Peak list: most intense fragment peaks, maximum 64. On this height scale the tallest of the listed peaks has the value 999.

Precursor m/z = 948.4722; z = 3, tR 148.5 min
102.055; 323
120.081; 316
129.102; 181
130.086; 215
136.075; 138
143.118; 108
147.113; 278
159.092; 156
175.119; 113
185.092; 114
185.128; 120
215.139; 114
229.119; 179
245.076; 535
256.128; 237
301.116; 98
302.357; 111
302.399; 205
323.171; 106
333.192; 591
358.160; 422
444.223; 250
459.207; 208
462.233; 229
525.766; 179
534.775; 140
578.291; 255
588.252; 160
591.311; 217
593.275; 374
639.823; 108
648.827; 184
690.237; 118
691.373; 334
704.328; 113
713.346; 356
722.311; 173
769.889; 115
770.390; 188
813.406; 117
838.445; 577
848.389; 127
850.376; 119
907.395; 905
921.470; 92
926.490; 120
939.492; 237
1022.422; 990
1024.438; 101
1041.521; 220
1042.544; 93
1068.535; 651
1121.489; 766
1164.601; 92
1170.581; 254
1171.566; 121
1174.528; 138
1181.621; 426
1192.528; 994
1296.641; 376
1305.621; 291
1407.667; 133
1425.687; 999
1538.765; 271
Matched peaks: 147.113 is y1, 333.192 is y2, 462.233 is y3, 593.275 is y4, 722.311 is y5, 850.376 is y6, 907.395 is y7, 1022.422 is y8, 1121.489 is y9, 1192.528 is y10, 1305.621 is y11, 185.092 is b2, 256.128 is b3, 578.291 is b6, 691.373 is b7, 838.445 is b8, 939.492 is b9, 1068.535 is b10, 1181.621 is b11, 1296.641 is b12, 1425.687 is b13, 1538.765 is b14, 129.102 is y1-H2O, 130.086 is y1-NH3, 444.223 is y3-H2O, 1174.528 is y10-H2O, 588.252 is y10-NH3^2, 1164.601 is b11-NH3, 1407.667 is b13-H2O, 185.128 is internal-LA, 229.119 is internal-LD, 245.076 is internal-DE, 301.116 is internal-DGQ, 323.171 is internal-PPQ, 358.160 is internal-ELD, 459.207 is internal-TELD, 102.055 is Imm-E, 120.081 is Imm-F, 159.092 is Imm-W
Rank 1: SPAPPQLFTELDELLAVDGQEMEWK [0.80]; or PSAPPQLFTELDELLAVDGQEMEWK [0.10]

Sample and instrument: Species listed for the study: Mus musculus and Rattus norvegicus. Sample details: material: brain membrane fraction; treatment: none (input membranes); method: Q Exactive HF-X, HCD top25. The proteins underwent trypsin digestion. Fragmented using HCD.